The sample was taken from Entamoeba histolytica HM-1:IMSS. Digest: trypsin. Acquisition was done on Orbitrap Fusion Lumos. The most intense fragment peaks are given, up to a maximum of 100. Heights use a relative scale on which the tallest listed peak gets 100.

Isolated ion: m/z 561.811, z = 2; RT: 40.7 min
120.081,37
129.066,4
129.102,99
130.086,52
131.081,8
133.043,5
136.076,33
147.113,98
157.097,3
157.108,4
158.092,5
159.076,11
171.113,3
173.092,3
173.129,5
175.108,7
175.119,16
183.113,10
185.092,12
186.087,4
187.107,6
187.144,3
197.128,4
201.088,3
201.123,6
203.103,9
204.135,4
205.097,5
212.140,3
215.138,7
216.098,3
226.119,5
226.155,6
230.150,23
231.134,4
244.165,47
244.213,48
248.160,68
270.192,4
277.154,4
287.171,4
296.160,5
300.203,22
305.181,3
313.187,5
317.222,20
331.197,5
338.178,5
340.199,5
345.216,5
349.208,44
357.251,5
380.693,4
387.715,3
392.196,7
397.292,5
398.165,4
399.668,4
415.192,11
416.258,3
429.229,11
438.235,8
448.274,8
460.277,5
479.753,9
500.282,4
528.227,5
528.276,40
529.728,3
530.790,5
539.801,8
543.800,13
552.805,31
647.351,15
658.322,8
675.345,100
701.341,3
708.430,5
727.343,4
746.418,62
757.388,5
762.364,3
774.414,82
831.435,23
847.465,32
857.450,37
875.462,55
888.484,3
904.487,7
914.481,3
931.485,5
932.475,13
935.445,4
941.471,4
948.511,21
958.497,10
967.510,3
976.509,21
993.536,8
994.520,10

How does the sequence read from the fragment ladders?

The neutral mass of the precursor (m/z 561.811, 2+) is 1121.607 Da.

y ladder, starting at 19.018 for water plus a proton, read from the C-terminus:
y1 147.113: +128.095 = K
y2 248.160: +101.047 = T
y3 349.208: +101.048 = T
y4 448.274: +99.066 = V
y6 708.430: +260.156 = perhaps F + L/I (order unknown)
Beyond the last y ion, up to the whole peptide (MH+): 414.18 = unidentified residues

Start at 1.007 (a proton) and follow the b series from the N-terminus:
b ion 415.192: +414.185 = unidentified residues
b ion 528.276: +113.084 = L/I
b ion 675.345: +147.069 = F
b ion 774.414: +99.069 = V
b ion 875.462: +101.048 = T
b ion 976.509: +101.047 = T
Final b -> MH+ less water: 128.10 = K

Result: [gap 414.185]LFVTTK, incomplete where a mass is shown. Leu and Ile weigh the same, so both are written L.

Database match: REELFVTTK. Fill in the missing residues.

The gap of 414.185 is REE, calculated 414.186.
Peptide mass: 1121.608 Da (calculated).

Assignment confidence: 0.99
Fragment matches: 120.08 (immonium F); 129.10 (y1-H2O); 130.09 (y1-NH3); 147.11 (y1); 173.13 (internal VT-CO); 175.11 (internal TT-CO); 183.11 (internal VT-H2O); 185.09 (internal TT-H2O); 201.12 (internal VT); 203.10 (internal TT); 230.15 (y2-H2O); 231.13 (y2-NH3); 248.16 (y2); 331.20 (y3-H2O); 338.18 (b5^2); 349.21 (y3); 387.72 (b6^2); 398.17 (b3-NH3); 415.19 (b3); 429.23 (b7-H2O^2); 438.24 (b7^2); 448.27 (y4); 479.75 (b8-H2O^2); 500.28 (a4); 528.28 (b4); 552.81 (parent-H2O^2); 647.35 (a5); 658.32 (b5-NH3); 675.35 (b5); 708.43 (y6); 746.42 (a6); 757.39 (b6-NH3); 774.41 (b6); 847.47 (a7); 857.45 (b7-H2O); 875.46 (b7); 948.51 (y8-H2O); 958.50 (b8-H2O); 976.51 (b8)